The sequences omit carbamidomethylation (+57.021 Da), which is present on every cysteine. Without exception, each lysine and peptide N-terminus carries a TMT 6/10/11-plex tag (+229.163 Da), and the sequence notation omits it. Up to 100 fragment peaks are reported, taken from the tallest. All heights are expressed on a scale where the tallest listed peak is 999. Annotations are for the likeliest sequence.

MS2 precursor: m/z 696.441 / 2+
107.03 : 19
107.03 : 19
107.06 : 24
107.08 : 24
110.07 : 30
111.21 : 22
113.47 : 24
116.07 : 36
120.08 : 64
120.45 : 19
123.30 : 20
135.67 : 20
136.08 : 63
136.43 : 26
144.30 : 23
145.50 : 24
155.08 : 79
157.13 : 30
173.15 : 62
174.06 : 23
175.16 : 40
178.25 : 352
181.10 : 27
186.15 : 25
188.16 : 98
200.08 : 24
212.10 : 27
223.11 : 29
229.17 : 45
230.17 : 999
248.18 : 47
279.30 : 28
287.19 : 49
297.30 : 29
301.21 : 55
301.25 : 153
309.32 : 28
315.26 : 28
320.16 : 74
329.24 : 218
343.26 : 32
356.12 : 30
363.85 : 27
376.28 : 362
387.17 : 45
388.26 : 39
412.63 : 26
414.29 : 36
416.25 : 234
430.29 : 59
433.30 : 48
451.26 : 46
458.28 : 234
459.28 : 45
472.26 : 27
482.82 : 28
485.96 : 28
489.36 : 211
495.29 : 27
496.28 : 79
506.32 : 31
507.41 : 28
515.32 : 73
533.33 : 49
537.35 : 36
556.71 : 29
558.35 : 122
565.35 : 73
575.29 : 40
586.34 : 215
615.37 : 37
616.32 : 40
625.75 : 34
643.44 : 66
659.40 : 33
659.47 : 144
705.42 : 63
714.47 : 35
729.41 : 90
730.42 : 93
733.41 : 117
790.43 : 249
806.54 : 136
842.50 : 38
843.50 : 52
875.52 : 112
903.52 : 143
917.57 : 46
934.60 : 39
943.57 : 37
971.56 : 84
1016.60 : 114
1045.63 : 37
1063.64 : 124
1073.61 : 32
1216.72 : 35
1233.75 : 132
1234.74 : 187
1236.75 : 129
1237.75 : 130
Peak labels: 376.28: y1 +K, 489.36: y2 +I, 659.47: y4 +GI, 806.54: y5 +F, 934.60: y6 +Q, 1063.64: y7 +E, 329.24: b1 +V, 458.28: b2 +E, 586.34: b3 +Q, 733.41: b4 +F, 790.43: b5 +G, 903.52: b6 +I, 1016.60: b7 +I, 917.57: y6-17, 1045.63: y7-18, 301.25: a1, 430.29: a2, 558.35: a3, 705.42: a4, 875.52: a6, 120.08: immonium F, 230.17: intact tag
Best hit: VEQFGIIK
Probability: 99%
PTMs: only the fixed ones
Calculated monoisotopic mass: 1390.8590 Da
Bond coverage: 7 of 7
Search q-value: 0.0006
From protein: Uncharacterized protein (Dhaf_3009, B8FYV9)
Species: Desulfitobacterium hafniense

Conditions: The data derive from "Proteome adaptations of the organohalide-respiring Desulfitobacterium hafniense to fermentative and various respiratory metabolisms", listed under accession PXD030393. Source species: Desulfitobacterium hafniense DCB-2. Conditions of this sample: strain: DCB-2; material: cells; extract: OFF-Gel peptide fraction; fraction: 06. Proteins were proteolysed with trypsin. For these measurements the instrument was Orbitrap Fusion Lumos and fragmentation was done by HCD.